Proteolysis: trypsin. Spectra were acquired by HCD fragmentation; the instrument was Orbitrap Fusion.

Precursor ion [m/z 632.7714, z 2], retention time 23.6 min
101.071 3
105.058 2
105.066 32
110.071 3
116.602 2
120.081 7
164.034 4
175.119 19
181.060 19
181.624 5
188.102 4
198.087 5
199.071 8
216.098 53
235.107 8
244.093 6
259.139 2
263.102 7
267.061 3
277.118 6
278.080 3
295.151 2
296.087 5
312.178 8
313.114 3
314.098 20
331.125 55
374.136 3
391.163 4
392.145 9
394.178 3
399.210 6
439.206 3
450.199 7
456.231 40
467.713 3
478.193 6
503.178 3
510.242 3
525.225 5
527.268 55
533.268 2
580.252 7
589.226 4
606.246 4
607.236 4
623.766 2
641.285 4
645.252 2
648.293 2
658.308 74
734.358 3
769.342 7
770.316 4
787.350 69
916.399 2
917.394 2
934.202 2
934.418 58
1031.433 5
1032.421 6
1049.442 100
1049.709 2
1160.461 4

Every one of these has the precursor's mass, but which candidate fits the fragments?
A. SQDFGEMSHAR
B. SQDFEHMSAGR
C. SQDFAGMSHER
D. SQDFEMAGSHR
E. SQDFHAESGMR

Choose D, SQDFEMAGSHR. The matched b and y ions number 10 for A, 12 for B, 11 for C, 16 for D and 10 for E.

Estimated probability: 0.99
Peak labels: 175.12 = y1 | 312.18 = y2 | 399.21 = y3 | 456.23 = y4 | 527.27 = y5 | 658.31 = y6 | 787.35 = y7 | 394.18 = y7++ | 934.42 = y8 | 467.71 = y8++ | 1049.44 = y9 | 525.23 = y9++ | 216.10 = b2 | 331.13 = b3 | 478.19 = b4 | 607.24 = b5 | 295.15 = y2-NH3 | 439.21 = y4-NH3 | 510.24 = y5-NH3 | 641.29 = y6-NH3 | 769.34 = y7-H2O | 770.32 = y7-NH3 | 917.39 = y8-NH3 | 1031.43 = y9-H2O | 1032.42 = y9-NH3 | 580.25 = y10-H2O++ | 198.09 = b2-H2O | 199.07 = b2-NH3 | 313.11 = b3-H2O | 314.10 = b3-NH3 | 589.23 = b5-H2O | 188.10 = a2 | 450.20 = a4 | 623.77 = parent-H2O++ | 235.11 = internal-DF-CO | 244.09 = internal-QD | 263.10 = internal-DF | 277.12 = internal-FE | 374.14 = internal-DFE-H2O | 391.16 = internal-QDF | 392.15 = internal-DFE | 101.07 = Q immonium | 110.07 = H immonium | 120.08 = F immonium